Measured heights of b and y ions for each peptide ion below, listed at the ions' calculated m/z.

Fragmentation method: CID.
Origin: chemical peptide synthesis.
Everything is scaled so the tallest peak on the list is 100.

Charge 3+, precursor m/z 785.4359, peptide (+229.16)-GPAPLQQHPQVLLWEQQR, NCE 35
287.192:3% (b1)
303.178:2% (y2)
384.244:1% (b2)
430.225:2% (y6^2+)
431.236:25% (y3)
455.282:32% (b3)
529.801:27% (b8^2+)
536.301:1% (y8^2+)
552.334:3% (b4)
560.279:17% (y4)
578.327:2% (b9^2+)
600.330:3% (y9^2+)
648.857:22% (y10^2+)
665.418:20% (b5)
691.891:24% (b11^2+)
717.386:13% (y11^2+)
746.358:37% (y5)
748.433:28% (b12^2+)
793.477:27% (b6)
804.975:20% (b13^2+)
845.445:2% (y13^2+)
859.442:28% (y6)
898.014:6% (b14^2+)
901.987:2% (y14^2+)
921.536:70% (b7)
950.513:5% (y15^2+)
962.536:26% (b15^2+)
972.526:30% (y7)
986.032:2% (y16^2+)
1026.565:9% (b16^2+)
1034.558:10% (y17^2+)
1058.594:49% (b8)
1071.595:21% (y8)
1090.594:15% (b17^2+)
1155.647:1% (b9)
1199.653:9% (y9)
1296.706:100% (y10)
1433.765:6% (y11)
1561.823:1% (y12)

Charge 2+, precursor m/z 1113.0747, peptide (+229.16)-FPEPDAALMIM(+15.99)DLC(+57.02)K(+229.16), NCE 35
376.276:44% (y1)
377.239:56% (b1)
474.291:22% (b2)
536.306:22% (y2)
603.334:44% (b3)
649.390:67% (y3)
764.417:22% (y4)
815.414:100% (b5)
886.451:11% (b6)
911.453:22% (y5)
924.959:22% (y14^2+)
957.488:22% (b7)
1024.537:11% (y6)
1070.572:33% (b8)
1155.577:22% (y7)
1201.612:22% (b9)
1268.661:11% (y8)
1314.697:22% (b10)
1410.736:44% (y10)
1576.759:22% (b12)
1622.815:33% (y12)
1751.858:22% (y13)
1848.911:33% (y14)
1849.874:56% (b14)

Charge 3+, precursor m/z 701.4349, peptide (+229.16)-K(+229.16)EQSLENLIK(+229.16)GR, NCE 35
294.218:4% (b1^2+)
358.739:9% (b2^2+)
408.287:9% (y5^2+)
422.768:9% (b3^2+)
465.308:39% (y6^2+)
466.284:13% (b4^2+)
522.826:13% (b5^2+)
529.830:13% (y7^2+)
586.372:9% (y8^2+)
587.428:48% (b1)
589.398:9% (y3)
629.888:4% (y9^2+)
644.369:100% (b7^2+)
693.917:9% (y10^2+)
716.471:9% (b2)
757.453:26% (b9^2+)
758.438:57% (y11^2+)
815.566:13% (y5)
929.609:13% (y6)
936.082:13% (b10^2+)
964.593:39% (b11^2+)
1044.645:4% (b5)
1058.652:9% (y7)
1173.688:13% (b6)

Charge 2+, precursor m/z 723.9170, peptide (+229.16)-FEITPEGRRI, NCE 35
288.203:2% (y2)
377.239:2% (b1)
501.326:8% (y4)
506.281:11% (b2)
580.319:5% (b8^2+)
619.365:6% (b3)
658.370:100% (b9^2+)
828.469:2% (y7)
941.553:4% (y8)
946.508:14% (b6)
1159.631:5% (b8)

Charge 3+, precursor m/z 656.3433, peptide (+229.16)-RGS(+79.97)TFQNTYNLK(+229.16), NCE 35
302.205:2% (y3^2+)
305.649:4% (b3^2+)
376.276:69% (y1)
383.737:2% (y4^2+)
386.271:7% (b1)
429.707:5% (b5^2+)
434.260:2% (y5^2+)
443.293:2% (b2)
489.360:40% (y2)
491.282:6% (y6^2+)
493.737:41% (b6^2+)
550.758:50% (b7^2+)
555.311:8% (y7^2+)
601.282:10% (b8^2+)
603.403:100% (y3)
610.291:5% (b3)
628.845:53% (y8^2+)
679.369:4% (y9^2+)
682.814:23% (b9^2+)
711.339:3% (b4)
739.835:47% (b10^2+)
766.466:55% (y4)
796.377:33% (b11^2+)
858.407:9% (b5)
867.514:28% (y5)
981.557:30% (y6)
986.466:6% (b6)
1100.509:2% (b7)
1109.615:5% (y7)
1256.684:3% (y8)
1357.731:3% (y9)

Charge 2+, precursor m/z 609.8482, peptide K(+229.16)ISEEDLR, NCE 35
175.119:2% (y1)
266.640:2% (y4^2+)
288.203:74% (y2)
403.230:3% (y3)
466.250:1% (b6^2+)
471.349:4% (b2)
522.792:2% (b7^2+)
532.273:7% (y4)
558.381:2% (b3)
687.424:8% (b4)
748.347:2% (y6)
816.466:6% (b5)
931.493:100% (b6)
1044.578:3% (b7)

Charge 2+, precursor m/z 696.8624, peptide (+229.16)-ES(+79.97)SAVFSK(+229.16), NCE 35
359.213:31% (b1)
376.276:26% (y1)
463.308:38% (y2)
517.760:1% (y7^2+)
526.211:16% (b2)
610.376:78% (y3)
613.243:6% (b3)
684.280:13% (b4)
709.445:36% (y4)
780.482:28% (y5)
783.349:47% (b5)
867.514:100% (y6)
930.417:19% (b6)
1017.449:4% (b7)
1034.512:11% (y7)